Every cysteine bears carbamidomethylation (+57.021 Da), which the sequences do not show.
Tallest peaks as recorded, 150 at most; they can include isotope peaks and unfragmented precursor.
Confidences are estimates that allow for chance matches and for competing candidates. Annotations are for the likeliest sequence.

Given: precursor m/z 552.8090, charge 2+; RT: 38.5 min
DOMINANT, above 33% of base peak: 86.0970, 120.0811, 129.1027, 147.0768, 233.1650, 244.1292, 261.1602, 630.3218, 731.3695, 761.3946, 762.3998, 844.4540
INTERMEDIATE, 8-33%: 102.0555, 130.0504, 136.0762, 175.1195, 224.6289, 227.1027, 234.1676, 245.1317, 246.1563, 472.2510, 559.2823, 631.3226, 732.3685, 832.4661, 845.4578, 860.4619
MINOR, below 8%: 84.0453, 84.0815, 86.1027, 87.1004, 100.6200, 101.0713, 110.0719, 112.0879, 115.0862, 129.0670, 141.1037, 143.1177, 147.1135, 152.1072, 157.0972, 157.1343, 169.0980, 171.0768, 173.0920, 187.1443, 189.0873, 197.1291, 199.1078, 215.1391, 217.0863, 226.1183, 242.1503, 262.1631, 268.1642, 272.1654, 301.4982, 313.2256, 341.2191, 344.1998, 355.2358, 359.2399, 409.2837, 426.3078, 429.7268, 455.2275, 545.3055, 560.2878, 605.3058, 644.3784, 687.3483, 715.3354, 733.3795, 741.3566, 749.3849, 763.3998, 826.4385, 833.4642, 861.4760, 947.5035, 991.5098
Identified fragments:
y1 +R	175.1195
y2 +A	246.1563
y4 +PE	472.2510
y5 +S	559.2823
y6 +A	630.3218
y7 +T	731.3695
y8 +L	844.4540
b2 +IF	261.1602
y4-NH3	455.2275
y8-H2O	826.4385
a2	233.1650
int TA	173.0920
int LT-CO	187.1443
int LT-H2O	197.1291
int PE-CO	199.1078
int LT	215.1391
int PE	227.1027
immonium E-H2O	84.0453
immonium L/I	86.0970
immonium E	102.0555
immonium R-NH3	112.0879
immonium F	120.0811
immonium L/I 13C	87.1004
a2 13C	234.1676
b2 13C	262.1631
y5 13C	560.2878
y6 13C	631.3226
y7 13C	732.3685
y8 13C	845.4578
ID: IFLTASPEAR [0.99]
PTMs: none; Chemical formula: C50H81N13O15; Theoretical neutral mass: 1103.5975 Da; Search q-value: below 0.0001; Taxon: Streptomyces peucetius; Order not fixed by the main ion series: I1-F2, P7-E8

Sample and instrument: The sample under study is from Streptomyces peucetius subsp. caesius. Enzymatic digestion was performed using trypsin. Fragmentation was carried out by HCD, with Q Exactive HF as the instrument.